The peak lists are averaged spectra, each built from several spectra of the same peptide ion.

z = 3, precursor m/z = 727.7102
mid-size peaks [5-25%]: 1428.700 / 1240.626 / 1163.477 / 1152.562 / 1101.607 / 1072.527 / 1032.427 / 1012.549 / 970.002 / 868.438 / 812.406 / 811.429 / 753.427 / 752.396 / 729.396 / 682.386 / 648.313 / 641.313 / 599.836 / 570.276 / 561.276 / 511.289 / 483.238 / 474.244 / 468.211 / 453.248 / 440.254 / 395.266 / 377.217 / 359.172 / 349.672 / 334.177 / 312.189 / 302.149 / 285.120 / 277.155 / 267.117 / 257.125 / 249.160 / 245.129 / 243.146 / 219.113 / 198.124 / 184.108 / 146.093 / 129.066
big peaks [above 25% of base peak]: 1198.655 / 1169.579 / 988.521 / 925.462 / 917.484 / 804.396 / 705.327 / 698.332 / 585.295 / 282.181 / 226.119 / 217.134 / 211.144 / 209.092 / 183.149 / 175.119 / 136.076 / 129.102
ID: NKPLTGAASTAPFGGIGASGNHR, firm
Mods: none; Chemical formula: C93H149N31O30; Matched intensity: 42%; Organism: Escherichia coli; Stretches of unproven order: N1-K2, P3-A7, S9-T10, G20-H22
Fragment matches: y1 at 175.119 | b2-NH3 at 226.119 | b2 at 243.146 | int(PFG) at 302.149 | int(PLT) at 312.189 | y7^2 at 349.672 | int(PFGG) at 359.172 | b8^2 at 377.217 | int(PLTGA) at 440.254 | y4 at 483.238 | int(PLTGAA) at 511.289 | y5 at 570.276 | y12^2 at 585.295 | y6 at 641.313 | b7 at 682.386 | y7 at 698.332 | b8 at 753.427 | y8 at 811.429 | y9 at 868.438 | y10 at 925.462 | y21^2 at 970.002 | b11 at 1012.549 | y11 at 1072.527 | y12-NH3 at 1152.562 | y12 at 1169.579 | y13 at 1240.626 | y15 at 1428.700

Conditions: Derived from Escherichia coli. For these spectra the fragmentation method was HCD.